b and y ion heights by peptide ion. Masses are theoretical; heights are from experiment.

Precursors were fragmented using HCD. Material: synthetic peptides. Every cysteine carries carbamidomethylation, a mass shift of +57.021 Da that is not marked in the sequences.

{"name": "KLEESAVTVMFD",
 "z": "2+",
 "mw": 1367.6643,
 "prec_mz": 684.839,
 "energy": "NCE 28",
 "peaks": [[134.045,4,"y1"],[281.113,100,"y2"],[371.229,2,"b3"],[379.208,2,"b7++"],[412.154,25,"y3"],[429.732,9,"b8++"],[479.266,13,"b9++"],[500.271,3,"b4"],[511.222,2,"y4"],[544.786,6,"b10++"],[587.304,3,"b5"],[612.270,4,"y5"],[618.321,3,"b11++"],[658.341,7,"b6"],[757.409,24,"b7"],[858.457,26,"b8"],[957.525,85,"b9"],[1088.566,80,"b10"]]}

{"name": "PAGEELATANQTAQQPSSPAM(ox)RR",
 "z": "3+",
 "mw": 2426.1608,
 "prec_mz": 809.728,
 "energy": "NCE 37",
 "peaks": [[169.097,100,"b2"],[175.119,46,"y1"],[226.119,77,"b3"],[331.220,6,"y2"],[355.161,66,"b4"],[459.235,9,"y8++"],[484.204,49,"b5"],[587.293,9,"y10++"],[597.288,20,"b6"],[622.812,6,"y11++"],[646.345,5,"y5"],[668.325,9,"b7"],[673.336,7,"y12++"],[737.365,5,"y13++"],[769.373,6,"b8"],[794.386,11,"y14++"],[829.905,20,"y15++"],[880.429,28,"y16++"],[915.947,31,"y17++"],[917.462,8,"y8"],[972.489,15,"y18++"],[1037.011,10,"y19++"],[1101.532,5,"y20++"],[1130.043,14,"y21++"],[1165.561,20,"y22++"]]}

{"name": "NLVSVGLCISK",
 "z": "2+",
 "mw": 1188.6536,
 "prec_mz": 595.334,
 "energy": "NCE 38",
 "peaks": [[147.113,9,"y1"],[228.134,100,"b2"],[234.145,33,"y2"],[327.203,45,"b3"],[347.229,21,"y3"],[414.235,2,"b4"],[507.260,54,"y4"],[620.344,14,"y5"],[677.365,64,"y6"],[776.433,25,"y7"],[863.466,76,"y8"],[962.534,45,"y9"]]}

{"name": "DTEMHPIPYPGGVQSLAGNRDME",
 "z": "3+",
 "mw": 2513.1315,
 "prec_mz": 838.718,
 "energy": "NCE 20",
 "peaks": [[148.060,17,"y1"],[217.082,2,"b2"],[279.101,9,"y2"],[394.128,3,"y3"],[396.669,2,"y7++"],[453.211,4,"y8++"],[461.210,3,"b8++"],[496.727,3,"y9++"],[542.742,4,"b9++"],[550.229,7,"y4"],[560.756,14,"y10++"],[591.268,3,"b10++"],[610.290,4,"y11++"],[614.224,6,"b5"],[619.779,2,"b11++"],[638.801,3,"y12++"],[648.290,11,"b12++"],[664.272,13,"y5"],[667.312,3,"y13++"],[697.824,23,"b13++"],[715.838,45,"y14++"],[721.293,89,"y6"],[761.853,28,"b14++"],[792.331,100,"y7"],[797.370,15,"y15++"],[805.369,33,"b15++"],[824.361,33,"b7"],[845.896,9,"y16++"],[861.911,25,"b16++"],[897.430,34,"b17++"],[905.415,25,"y8"],[925.941,2,"b18++"],[950.965,3,"y18++"],[982.962,2,"b19++"],[992.447,38,"y9"],[1019.494,3,"y19++"],[1061.013,8,"b20++"],[1084.477,53,"b9"],[1118.526,18,"b21++"],[1120.505,23,"y10"],[1184.047,13,"b22++"],[1238.551,6,"b11"],[1276.595,2,"y12"],[1295.573,13,"b12"],[1333.616,3,"y13"],[1394.641,23,"b13"],[1430.669,2,"y14"],[1522.699,3,"b14"]]}

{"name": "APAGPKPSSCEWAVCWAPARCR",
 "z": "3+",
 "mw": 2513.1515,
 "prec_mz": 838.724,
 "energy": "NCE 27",
 "peaks": [[169.097,10,"b2"],[175.119,12,"y1"],[297.156,8,"b4"],[522.303,9,"b6"],[659.341,8,"y5"],[670.309,7,"b13++"],[716.840,11,"y11++"],[996.935,100,"y16++"],[1082.494,10,"b11"],[1109.509,24,"y18++"],[1138.020,31,"y19++"],[1173.538,25,"y20++"]]}

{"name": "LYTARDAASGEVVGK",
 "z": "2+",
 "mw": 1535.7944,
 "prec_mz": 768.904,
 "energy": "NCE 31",
 "peaks": [[147.113,26,"y1"],[204.134,100,"y2"],[277.155,8,"b2"],[303.203,62,"y3"],[338.187,3,"y7++"],[378.202,3,"b3"],[402.271,18,"y4"],[568.273,28,"b11++"],[605.341,3,"b5"],[617.807,11,"b12++"],[630.831,7,"y13++"],[675.367,7,"y7"],[712.362,3,"y14++"],[720.367,7,"b6"],[746.404,3,"y8"],[791.405,3,"b7"],[817.441,2,"y9"],[862.442,10,"b8"],[932.468,7,"y10"],[949.474,9,"b9"],[1006.495,7,"b10"],[1135.538,83,"b11"],[1234.606,72,"b12"],[1333.675,59,"b13"],[1390.696,18,"b14"]]}

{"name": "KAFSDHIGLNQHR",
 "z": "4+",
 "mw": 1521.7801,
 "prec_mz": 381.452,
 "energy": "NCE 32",
 "peaks": [[147.417,10,"y3+++"],[156.593,17,"y2++"],[175.119,100,"y1"],[220.622,7,"y3++"],[277.643,12,"y4++"],[312.178,55,"y2"],[334.185,10,"y5++"],[343.666,15,"b6++"],[362.696,43,"y6++"],[400.208,8,"b7++"],[419.238,13,"y7++"],[428.719,19,"b8++"],[440.236,41,"y3"],[441.890,9,"y11+++"],[485.261,10,"b9++"],[487.768,22,"y8++"],[542.283,14,"b10++"],[549.267,25,"b5"],[554.279,48,"y4"],[588.797,37,"y10++"],[686.326,19,"b6"],[724.385,83,"y6"],[837.469,21,"y7"]]}

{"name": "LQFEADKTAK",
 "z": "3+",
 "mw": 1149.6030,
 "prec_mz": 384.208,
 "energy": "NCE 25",
 "peaks": [[147.113,14,"y1"],[218.150,4,"y2"],[242.150,22,"b2"],[317.182,9,"y6++"],[319.198,6,"y3"],[381.703,7,"y7++"],[447.293,5,"y4"],[455.237,100,"y8++"],[519.267,28,"y9++"],[562.320,8,"y5"],[633.357,40,"y6"],[762.399,18,"y7"]]}

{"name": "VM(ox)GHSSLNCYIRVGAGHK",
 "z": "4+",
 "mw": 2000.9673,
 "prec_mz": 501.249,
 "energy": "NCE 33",
 "peaks": [[147.113,47,"y1"],[221.099,12,"b4++"],[247.111,8,"b2"],[264.615,12,"b5++"],[284.172,13,"y2"],[304.133,3,"b3"],[308.131,20,"b6++"],[341.193,8,"y3"],[362.714,8,"y7++"],[364.673,3,"b7++"],[387.538,3,"y10+++"],[412.230,6,"y4"],[419.256,35,"y8++"],[421.695,7,"b8++"],[425.552,2,"y11+++"],[441.191,23,"b4"],[469.252,16,"y5"],[500.788,48,"y9++"],[528.224,8,"b5"],[566.955,30,"y15+++"],[580.803,79,"y10++"],[585.962,24,"y16+++"],[615.255,22,"b6"],[619.295,5,"b17+++"],[634.974,76,"y17+++"],[637.825,100,"y11++"],[694.367,24,"y12++"],[717.834,3,"b12++"],[724.421,6,"y7"],[728.340,12,"b7"],[737.883,23,"y13++"],[781.399,40,"y14++"],[837.505,7,"y8"],[842.383,10,"b8"],[859.909,5,"b16++"],[878.439,6,"y16++"],[1000.569,5,"y9"]]}

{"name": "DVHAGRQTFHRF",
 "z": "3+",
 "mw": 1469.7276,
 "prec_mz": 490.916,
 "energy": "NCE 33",
 "peaks": [[166.086,11,"y1"],[215.103,3,"b2"],[230.127,1,"y3++"],[303.661,1,"y4++"],[318.664,2,"b6++"],[322.187,1,"y2"],[352.162,15,"b3"],[382.694,1,"b7++"],[418.214,1,"y6++"],[423.199,4,"b4"],[433.217,2,"b8++"],[459.246,5,"y3"],[496.265,1,"y7++"],[524.775,29,"y8++"],[560.294,100,"y9++"],[606.315,4,"y4"],[628.823,64,"y10++"],[636.321,1,"b6"],[653.332,1,"b11++"],[678.358,1,"y11++"],[707.362,2,"y5"],[835.421,2,"y6"]]}